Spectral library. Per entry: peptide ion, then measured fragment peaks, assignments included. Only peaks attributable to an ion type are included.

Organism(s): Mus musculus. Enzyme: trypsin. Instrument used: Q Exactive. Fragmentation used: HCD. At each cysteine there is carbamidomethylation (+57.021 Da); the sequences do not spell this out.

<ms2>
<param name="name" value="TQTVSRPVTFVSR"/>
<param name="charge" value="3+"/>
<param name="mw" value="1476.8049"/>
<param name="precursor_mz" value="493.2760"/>
<peak_mz>112.087 120.081 158.092 173.128 175.118 201.123 202.118 212.102 213.086 230.113 244.140 245.124 262.151 328.179 343.209 361.219 403.230 444.256 487.271 508.287 515.793 524.798 574.332 609.334 615.850 624.855 787.448 805.455 1031.564</peak_mz>
<int>8.8 29.5 9.2 23.1 34.1 7.8 9.0 17.3 6.8 4.8 8.5 11.2 8.6 5.4 4.5 13.9 4.8 5.1 46.3 16.8 8.2 100.0 51.9 25.2 9.2 87.8 5.4 45.3 6.9</int>
<ann>"imm R-17" "imm F" "y1-17" "int TV-28" "y1" "int TV" "a2" "b2-18" "b2-17" "b2" "y2-18" "y2-17" "y2" "b6-18^2" "y3-18" "y3" "y7^2" "int TVSR" "parent-18^3" "y4" "y9-18^2" "y9^2" "y10^2" "y5" "y11-18^2" "y11^2" "y7-18" "y7" "y9-17"</ann>
</ms2>
P(correct): 0.99

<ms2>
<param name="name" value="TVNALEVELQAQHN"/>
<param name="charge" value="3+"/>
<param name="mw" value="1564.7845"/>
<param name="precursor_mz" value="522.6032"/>
<peak_mz>110.071 173.128 183.112 201.123 252.109 253.093 270.119 299.171 315.165 337.161 368.191 380.167 381.151 386.202 398.177 428.213 452.187 469.215 481.276 499.286 580.246 597.272 610.319 628.329 710.356 839.396</peak_mz>
<int>52.4 100.0 9.7 63.3 10.4 10.9 82.8 26.4 20.3 15.7 11.2 12.3 25.8 32.8 9.7 17.3 8.5 47.3 12.8 11.4 34.5 19.9 16.2 14.6 24.6 11.8</int>
<ann>"imm H" "a2" "b2-18" "b2" "y2-18" "y2-17" "y2" "int NAL" "b3" "int AQH" "b4-18" "y3-18" "y3-17" "b4" "y3" "int NALE" "y4-17" "y4" "b5-18" "b5" "y5-17" "y5" "b6-18" "b6" "y6" "y7"</ann>
</ms2>
P(correct): 0.99